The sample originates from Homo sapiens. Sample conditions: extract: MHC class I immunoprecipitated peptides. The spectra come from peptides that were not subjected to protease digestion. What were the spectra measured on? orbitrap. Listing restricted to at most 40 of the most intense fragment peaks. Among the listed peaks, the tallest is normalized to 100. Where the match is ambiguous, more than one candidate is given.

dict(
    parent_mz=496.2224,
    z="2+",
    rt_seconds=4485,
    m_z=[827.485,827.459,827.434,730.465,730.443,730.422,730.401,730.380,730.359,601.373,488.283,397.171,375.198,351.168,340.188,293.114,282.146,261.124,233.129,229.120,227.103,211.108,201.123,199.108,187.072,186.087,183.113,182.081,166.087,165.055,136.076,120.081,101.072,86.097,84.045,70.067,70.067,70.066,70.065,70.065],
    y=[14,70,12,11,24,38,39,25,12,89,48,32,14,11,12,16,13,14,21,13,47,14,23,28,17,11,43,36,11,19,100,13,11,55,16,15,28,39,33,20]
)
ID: [Gln->pyro-Glu]-QVADIDGQY (high, 99%)
PTMs: cyclisation to pyroglutamate on the N-terminus; Elemental formula: C43H62N10O17; Intensity explained: 30%; Observed mass: 990.430 Da
Fragment annotation: 84.045: a1; 86.097: Imm-L/I; 101.072: Imm-Q; 136.076: Imm-Y; 182.081: y1; 183.113: a2; 211.108: b2; 282.146: b3; 293.114: y2-NH3; 397.171: b4